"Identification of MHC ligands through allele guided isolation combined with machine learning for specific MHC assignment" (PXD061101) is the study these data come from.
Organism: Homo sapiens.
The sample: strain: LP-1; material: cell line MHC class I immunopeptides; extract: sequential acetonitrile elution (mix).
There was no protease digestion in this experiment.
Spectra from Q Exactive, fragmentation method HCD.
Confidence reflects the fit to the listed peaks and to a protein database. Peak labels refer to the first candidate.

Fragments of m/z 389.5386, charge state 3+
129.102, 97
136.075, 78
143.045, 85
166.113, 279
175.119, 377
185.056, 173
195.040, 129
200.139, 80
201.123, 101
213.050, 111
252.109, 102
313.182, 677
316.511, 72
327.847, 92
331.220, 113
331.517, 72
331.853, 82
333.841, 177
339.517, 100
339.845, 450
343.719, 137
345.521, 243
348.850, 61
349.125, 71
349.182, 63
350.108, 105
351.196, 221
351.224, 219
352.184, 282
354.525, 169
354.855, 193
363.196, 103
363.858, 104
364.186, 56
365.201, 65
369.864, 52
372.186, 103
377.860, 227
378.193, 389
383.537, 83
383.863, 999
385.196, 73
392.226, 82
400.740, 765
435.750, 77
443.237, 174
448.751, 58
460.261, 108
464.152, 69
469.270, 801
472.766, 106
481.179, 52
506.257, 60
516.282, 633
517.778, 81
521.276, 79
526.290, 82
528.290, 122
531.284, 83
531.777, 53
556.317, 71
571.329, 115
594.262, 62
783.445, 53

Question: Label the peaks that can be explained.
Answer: 166.113 = y_2²⁺, 175.119 = y_1, 213.050 = b_2-NH3, 252.109 = int. NH, 313.182 = y_7³⁺, 331.220 = y_2, 343.719 = y_5²⁺, 349.125 = b_3-H2O, 350.108 = b_3-NH3, 351.196 = y_8³⁺, 383.537 = precursor-H2O³⁺, 383.863 = precursor-NH3³⁺, 392.226 = y_6-NH3²⁺, 400.740 = y_6²⁺, 443.237 = y_3-NH3, 460.261 = y_3, 464.152 = b_4-NH3, 469.270 = y_7²⁺, 481.179 = b_4, 517.778 = y_8-NH3²⁺, 526.290 = y_8²⁺, 556.317 = y_4-NH3, 594.262 = b_5, 783.445 = y_6-NH3

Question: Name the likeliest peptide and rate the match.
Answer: {"DNHNLIERR": "99%"}